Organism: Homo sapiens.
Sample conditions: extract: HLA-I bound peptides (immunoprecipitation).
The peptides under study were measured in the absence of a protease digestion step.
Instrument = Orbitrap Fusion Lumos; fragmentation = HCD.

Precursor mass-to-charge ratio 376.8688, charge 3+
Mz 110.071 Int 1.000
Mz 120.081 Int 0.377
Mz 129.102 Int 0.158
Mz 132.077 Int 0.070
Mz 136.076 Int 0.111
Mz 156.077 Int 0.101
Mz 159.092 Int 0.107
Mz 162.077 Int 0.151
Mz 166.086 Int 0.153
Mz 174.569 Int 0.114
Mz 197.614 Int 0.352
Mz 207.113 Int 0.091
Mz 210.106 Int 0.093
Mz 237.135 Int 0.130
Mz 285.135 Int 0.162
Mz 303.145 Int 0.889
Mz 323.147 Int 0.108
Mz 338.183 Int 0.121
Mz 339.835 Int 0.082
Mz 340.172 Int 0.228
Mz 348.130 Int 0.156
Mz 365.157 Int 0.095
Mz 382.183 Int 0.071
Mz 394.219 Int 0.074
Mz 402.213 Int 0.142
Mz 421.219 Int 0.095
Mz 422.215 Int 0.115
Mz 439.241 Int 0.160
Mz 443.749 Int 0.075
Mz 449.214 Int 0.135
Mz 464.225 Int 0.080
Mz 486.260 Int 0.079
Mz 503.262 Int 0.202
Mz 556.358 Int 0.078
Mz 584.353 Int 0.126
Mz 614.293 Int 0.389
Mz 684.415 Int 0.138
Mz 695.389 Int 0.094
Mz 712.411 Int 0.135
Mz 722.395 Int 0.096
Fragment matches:
imm(H): 110.071
imm(F): 120.081
y1: 166.086
int(VH): 237.135
y2-H2O: 285.135
y2: 303.145
int(TVH): 338.183
b3-NH3: 382.183
y3: 402.213
y7^2+: 443.749
y4: 503.262
y5-NH3: 614.293
Potential peptides:
#1 NQRVQTVHF (99%)
Modified residues: none
Elemental formula: C49H77N17O14
Theoretical neutral mass: 1127.5836 Da
Precursor mass error: +0.9 ppm
Share of listed intensity explained: 52%
Bonds covered: 5 of 8
Protein: BTB/POZ domain-containing protein KCTD21 (KCTD21, Q4G0X4)